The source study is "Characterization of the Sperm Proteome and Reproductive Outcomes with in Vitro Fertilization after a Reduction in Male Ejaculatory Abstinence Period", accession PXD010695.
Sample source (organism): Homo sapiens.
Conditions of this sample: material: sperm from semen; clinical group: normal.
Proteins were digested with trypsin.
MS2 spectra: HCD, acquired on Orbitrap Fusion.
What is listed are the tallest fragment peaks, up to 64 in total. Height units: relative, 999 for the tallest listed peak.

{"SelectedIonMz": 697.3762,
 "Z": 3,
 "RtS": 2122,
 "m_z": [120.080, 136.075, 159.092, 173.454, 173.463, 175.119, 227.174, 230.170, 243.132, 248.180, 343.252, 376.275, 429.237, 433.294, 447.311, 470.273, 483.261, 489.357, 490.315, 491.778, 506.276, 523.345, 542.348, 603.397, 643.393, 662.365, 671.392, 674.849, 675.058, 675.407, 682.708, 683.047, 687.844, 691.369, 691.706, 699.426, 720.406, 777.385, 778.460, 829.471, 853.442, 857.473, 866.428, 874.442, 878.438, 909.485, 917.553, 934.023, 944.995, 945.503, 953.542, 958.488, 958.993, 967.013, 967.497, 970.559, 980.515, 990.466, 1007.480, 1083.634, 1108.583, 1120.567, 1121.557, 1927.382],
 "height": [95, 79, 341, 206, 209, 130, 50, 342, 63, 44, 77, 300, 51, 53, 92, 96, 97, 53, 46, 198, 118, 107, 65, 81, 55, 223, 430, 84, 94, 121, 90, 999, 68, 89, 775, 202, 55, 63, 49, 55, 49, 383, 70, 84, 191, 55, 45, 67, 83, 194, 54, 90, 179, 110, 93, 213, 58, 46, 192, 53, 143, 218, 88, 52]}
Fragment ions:
175.119  y1
506.276  y4
662.365  y6
777.385  y7
878.438  y8
1007.480  y9
1120.567  y10
542.348  b3
671.392  b4
857.473  b5
970.559  b6
1083.634  b7
990.466  y9-NH3
643.393  a4
829.471  a5
691.369  p-H2O+++
691.706  p-NH3+++
159.092  W immonium
230.170  intact tag
First choice: [+229.1629]-ALQEWILETDGVSLMR
ID confidence: confident
Next best: none
Formula: C90[13C]4H153N22[15N]O28S
Monoisotopic mass: 2089.1081 Da
Backbone bonds with an ion: 10 of 15
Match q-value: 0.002
Protein: DNA-directed RNA polymerase II subunit RPB1 (POLR2A, P24928)
Residues: 1330-1345
Neutral mass: 2089.107 Da
Stretches of unproven order: A1-Q3, G11-V12, S13-M15